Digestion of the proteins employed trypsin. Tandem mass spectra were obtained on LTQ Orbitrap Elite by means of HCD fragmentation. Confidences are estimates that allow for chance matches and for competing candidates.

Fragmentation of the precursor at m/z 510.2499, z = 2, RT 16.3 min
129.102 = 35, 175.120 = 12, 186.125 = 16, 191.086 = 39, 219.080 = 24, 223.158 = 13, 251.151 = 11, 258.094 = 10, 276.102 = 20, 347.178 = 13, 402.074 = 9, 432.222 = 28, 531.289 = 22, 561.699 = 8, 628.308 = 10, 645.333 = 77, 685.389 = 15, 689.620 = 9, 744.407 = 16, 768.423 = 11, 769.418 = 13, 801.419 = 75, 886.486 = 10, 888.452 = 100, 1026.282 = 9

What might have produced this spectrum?
- MSGVNVQER - 99%

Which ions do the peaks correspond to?
m/z 175.120: y1
m/z 432.222: y3
m/z 531.289: y4
m/z 645.333: y5
m/z 744.407: y6
m/z 801.419: y7
m/z 888.452: y8
m/z 219.080: b2
m/z 276.102: b3
m/z 628.308: y5-17
m/z 258.094: b3-18
m/z 191.086: a2

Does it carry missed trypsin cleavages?
Missed sites: 0.